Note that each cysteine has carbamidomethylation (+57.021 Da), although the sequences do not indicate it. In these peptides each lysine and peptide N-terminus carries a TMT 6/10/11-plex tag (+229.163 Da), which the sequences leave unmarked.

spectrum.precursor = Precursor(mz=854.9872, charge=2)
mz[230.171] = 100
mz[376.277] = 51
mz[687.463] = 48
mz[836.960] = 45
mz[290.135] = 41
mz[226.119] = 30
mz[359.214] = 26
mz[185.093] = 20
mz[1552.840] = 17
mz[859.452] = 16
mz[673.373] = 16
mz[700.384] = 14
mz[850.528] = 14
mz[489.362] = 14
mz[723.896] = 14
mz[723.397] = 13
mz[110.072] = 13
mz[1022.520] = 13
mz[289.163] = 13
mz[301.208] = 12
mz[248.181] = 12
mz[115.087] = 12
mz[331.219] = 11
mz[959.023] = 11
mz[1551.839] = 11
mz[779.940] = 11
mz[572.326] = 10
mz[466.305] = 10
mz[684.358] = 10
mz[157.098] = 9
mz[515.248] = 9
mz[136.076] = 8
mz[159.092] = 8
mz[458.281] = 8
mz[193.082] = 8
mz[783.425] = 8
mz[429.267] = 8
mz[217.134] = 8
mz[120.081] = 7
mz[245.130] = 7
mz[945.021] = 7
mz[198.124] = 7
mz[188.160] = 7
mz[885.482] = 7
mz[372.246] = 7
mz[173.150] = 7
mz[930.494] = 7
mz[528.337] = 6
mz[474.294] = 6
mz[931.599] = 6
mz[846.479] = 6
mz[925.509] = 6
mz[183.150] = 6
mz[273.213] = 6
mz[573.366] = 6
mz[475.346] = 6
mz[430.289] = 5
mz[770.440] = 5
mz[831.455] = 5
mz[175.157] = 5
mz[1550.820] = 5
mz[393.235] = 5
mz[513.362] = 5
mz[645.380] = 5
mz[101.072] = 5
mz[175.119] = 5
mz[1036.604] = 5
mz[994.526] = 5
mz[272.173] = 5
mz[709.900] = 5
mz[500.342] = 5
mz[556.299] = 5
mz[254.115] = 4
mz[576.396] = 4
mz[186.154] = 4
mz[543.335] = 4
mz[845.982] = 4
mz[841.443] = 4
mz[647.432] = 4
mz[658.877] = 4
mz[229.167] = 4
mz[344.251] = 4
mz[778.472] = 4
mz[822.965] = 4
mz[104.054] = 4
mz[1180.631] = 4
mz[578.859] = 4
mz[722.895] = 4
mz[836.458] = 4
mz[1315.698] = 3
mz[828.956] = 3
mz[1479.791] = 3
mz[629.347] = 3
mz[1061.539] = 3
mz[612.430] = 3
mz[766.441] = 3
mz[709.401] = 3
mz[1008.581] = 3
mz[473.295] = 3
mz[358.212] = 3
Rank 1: EVNTWYPTLK
Estimated confidence: confident
Competing matches: -
Elemental formula: C75[13C]8H127N15[15N]2O21 | Monoisotopic mass: 1707.9602 Da | Protein: Translocator protein (tspo, A0A669FBI7) | Protein positions: 26-35 | Taxon: Oreochromis niloticus | Order taken from the database: P7-T8
Fragment ions:
376.28 → y1
489.36 → y2
687.46 → y4
850.53 → y5
1036.60 → y6
359.21 → b1
458.28 → b2
572.33 → b3
673.37 → b4
859.45 → b5
1022.52 → b6
841.44 → b5-H2O
1315.70 → b9-H2O
331.22 → a1
430.29 → a2
645.38 → a4
831.46 → a5
994.53 → a6
845.98 → parent-H2O++
846.48 → parent-NH3++
136.08 → imm(Y)
159.09 → imm(W)
230.17 → tag ion

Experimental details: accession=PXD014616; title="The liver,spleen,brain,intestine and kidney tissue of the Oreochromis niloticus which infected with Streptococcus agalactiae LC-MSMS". Derived from Oreochromis niloticus niloticus. Sample details: fraction: 5. Protease: trypsin. Instrument used: Q Exactive. Fragmentation used: HCD.